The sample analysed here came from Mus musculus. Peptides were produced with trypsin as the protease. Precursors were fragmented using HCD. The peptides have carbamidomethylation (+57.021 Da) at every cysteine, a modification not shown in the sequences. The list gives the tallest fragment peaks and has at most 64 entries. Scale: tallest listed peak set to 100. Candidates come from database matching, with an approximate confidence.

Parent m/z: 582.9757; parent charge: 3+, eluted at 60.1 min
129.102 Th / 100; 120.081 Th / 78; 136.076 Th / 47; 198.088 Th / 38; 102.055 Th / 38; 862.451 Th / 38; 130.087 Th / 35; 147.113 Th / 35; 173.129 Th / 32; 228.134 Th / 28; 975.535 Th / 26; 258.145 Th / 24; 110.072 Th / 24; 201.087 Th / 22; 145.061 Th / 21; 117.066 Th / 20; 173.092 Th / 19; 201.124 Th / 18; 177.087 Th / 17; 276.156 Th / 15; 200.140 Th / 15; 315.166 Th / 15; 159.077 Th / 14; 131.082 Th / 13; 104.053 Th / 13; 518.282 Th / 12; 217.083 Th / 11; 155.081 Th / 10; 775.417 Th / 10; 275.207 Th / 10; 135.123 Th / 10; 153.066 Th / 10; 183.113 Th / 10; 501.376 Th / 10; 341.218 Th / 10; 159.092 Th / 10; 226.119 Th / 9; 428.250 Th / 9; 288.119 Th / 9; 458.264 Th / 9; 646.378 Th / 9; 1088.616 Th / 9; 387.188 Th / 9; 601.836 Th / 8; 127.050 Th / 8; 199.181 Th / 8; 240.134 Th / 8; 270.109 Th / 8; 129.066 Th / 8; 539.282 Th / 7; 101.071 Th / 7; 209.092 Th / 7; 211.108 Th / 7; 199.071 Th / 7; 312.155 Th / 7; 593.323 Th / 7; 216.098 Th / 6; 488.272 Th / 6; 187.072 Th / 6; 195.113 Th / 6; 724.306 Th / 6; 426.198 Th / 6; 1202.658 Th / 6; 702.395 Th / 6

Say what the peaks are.
129.102 -> y1-18 | 198.088 -> b3-18 | 102.055 -> Imm-E | 862.451 -> y7 | 130.087 -> y1-17 | 147.113 -> y1 | 975.535 -> y8 | 258.145 -> y2-18 | 145.061 -> b2 | 117.066 -> a2 | 276.156 -> y2 | 315.166 -> internal-SLN | 518.282 -> y4 | 775.417 -> y6 | 341.218 -> internal-LNL | 428.250 -> internal-SLNL | 288.119 -> internal-SAE | 458.264 -> internal-LSEK | 646.378 -> y5 | 1088.616 -> y9 | 387.188 -> y3-18 | 601.836 -> y10(2+) | 127.050 -> b2-18 | 270.109 -> internal-SAE-18 | 593.323 -> y10-17(2+) | 216.098 -> b3 | 488.272 -> y8(2+) | 1202.658 -> y10

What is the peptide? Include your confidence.
#1 GSAESLNLLSEKLEEK (prob. 99%)

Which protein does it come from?
Coiled-coil domain-containing protein 68 (Ccdc68, Q8BVC4), residues 167 to 182.

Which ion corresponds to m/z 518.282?
The peak at m/z 518.282 is assigned to y4, which represents the last 4 residues (LEEK), charge 1+.

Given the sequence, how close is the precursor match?
Since the calculated m/z is 582.9755, the error works out to +0.3 ppm.

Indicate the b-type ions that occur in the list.
b2 and b3.